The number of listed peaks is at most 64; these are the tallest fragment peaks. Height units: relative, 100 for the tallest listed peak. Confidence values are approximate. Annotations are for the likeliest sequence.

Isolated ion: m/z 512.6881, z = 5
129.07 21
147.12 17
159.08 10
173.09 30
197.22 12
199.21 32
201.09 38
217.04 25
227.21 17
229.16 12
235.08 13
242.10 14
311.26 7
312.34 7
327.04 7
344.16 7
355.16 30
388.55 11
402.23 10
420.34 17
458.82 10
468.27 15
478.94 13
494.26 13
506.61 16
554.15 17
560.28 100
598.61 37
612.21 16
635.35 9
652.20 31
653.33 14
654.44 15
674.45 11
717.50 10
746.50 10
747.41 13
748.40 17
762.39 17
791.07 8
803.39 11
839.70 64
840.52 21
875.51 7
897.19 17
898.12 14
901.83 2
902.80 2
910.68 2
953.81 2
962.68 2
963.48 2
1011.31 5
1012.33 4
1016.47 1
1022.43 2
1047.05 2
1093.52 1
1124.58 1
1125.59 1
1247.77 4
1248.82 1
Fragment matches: 560.28 -> y(14)(3+), 839.70 -> y(14)(2+), 598.61 -> y(15)(3+), 199.21 -> a(2), 355.16 -> b(3), 129.07 -> y(1)-H2O, 147.12 -> y(1), 897.19 -> y(15)(2+), 227.21 -> b(2), 762.39 -> y(6), 468.27 -> b(4), 654.44 -> b(6), 494.26 -> y(12)(3+), 674.45 -> y(17)(3+), 791.07 -> y(13)(2+), 875.51 -> y(7), 1011.31 -> y(17)(2+), 953.81 -> y(16)(2+)
Candidate sequences:
  LLQLADIDPTLRPTHLSLMHFK | 99%
Modifications: none | Elemental formula: C117H191N31O31S | Mass error: -0.1 ppm | Matched intensity: 48% | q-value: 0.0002 | Protein match: Dimethyladenosine transferase 1, mitochondrial (Tfb1m, Q8JZM0) | Position in protein: 280-301 | Observed mass: 2558.404 Da

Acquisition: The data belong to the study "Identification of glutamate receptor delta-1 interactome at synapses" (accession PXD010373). Material from Mus musculus was analysed. Sample details: strain: Swiss; material: brain synaptic membrane fraction; time: postnatal day 15; extract: immunoprecipitation, on-bead tryptic digest. Digestion: trypsin. The instrument was Orbitrap Fusion Lumos, and the fragmentation method was HCD. Fragment tolerance: 0.5 m/z.